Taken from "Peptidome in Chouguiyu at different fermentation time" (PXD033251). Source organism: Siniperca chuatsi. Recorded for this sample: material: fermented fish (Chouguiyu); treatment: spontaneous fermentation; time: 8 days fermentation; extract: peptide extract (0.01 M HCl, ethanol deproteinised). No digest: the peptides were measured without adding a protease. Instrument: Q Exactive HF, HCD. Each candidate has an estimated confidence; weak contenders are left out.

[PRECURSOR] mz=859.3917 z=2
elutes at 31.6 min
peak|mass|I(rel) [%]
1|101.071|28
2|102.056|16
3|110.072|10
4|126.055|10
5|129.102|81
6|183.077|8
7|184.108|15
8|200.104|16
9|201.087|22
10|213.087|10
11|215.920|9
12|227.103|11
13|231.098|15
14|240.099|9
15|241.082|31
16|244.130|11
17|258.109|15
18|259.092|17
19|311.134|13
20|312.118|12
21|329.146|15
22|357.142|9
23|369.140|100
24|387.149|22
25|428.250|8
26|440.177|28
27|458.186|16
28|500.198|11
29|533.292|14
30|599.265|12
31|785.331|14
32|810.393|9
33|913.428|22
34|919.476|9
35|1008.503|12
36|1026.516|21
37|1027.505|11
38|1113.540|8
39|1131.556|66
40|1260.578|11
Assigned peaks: y5 533.292, y9 919.476, y11 1131.556, y12 1260.578, b2 259.092, b3 387.149, b4 458.186, y11-H2O 1113.540, b2-H2O 241.082, b3-H2O 369.140, b4-H2O 440.177, a1 102.056, a2 231.098, AE-H2O internal 183.077, QA internal 200.104, AE internal 201.087, PD internal 213.087, EP internal 227.103, EQ-H2O internal 240.099, DK internal 244.130, EQ internal 258.109, EQA-H2O internal 311.134, EQA internal 329.146, ADKI internal 428.250, PDGTE internal 500.198, PDGTEV internal 599.265, immonium Q 101.071
Putative peptide: EEQAEPDGTEVADKIS
Estimated probability: 0.90
Other candidates: none
Modifications: none | Calculated mass: 1716.7690 Da | Error: -0.1 ppm | Bonds covered: 6 of 15 | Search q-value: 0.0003 | Precursor neutral mass: 1716.769 Da | Order taken from the database: P6-D7, G8-V11, A12-S16